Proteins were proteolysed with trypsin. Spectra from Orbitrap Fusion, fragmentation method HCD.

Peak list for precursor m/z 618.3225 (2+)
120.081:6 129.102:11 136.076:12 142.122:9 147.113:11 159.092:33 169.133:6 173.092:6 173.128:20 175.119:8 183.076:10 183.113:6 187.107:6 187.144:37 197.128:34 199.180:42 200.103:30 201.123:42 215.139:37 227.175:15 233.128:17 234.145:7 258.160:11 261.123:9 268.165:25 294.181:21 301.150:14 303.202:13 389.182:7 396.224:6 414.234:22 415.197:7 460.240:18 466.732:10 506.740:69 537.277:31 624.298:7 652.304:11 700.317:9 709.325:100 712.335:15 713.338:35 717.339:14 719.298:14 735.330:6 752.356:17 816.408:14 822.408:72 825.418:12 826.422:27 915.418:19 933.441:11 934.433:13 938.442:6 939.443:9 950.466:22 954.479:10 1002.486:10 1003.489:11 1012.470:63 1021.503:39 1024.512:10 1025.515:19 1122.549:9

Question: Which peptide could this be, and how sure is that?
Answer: LTAQLGDTNFR (99%)

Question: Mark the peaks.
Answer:
  175.12 y1
  537.28 y4
  652.30 y5
  709.33 y6
  822.41 y7
  950.47 y8
  1021.50 y9
  1122.55 y10
  215.14 b2
  414.23 b4
  933.44 y8-NH3
  466.73 y8-H2O 2+
  1003.49 y9-H2O
  197.13 b2-H2O
  268.17 b3-H2O
  396.22 b4-H2O
  187.14 a2
  301.15 internal TAQ
  120.08 F immonium

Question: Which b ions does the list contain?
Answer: b2 and b4.

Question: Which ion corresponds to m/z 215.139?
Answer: Peak at m/z 215.139, assigned b2: the first 2 residues (LT), charge 1+.

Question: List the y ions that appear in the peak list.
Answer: y1, y4, y5, y6, y7, y8, y9 and y10.

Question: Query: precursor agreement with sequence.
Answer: Calculated m/z: 618.3226; error: -0.1 ppm.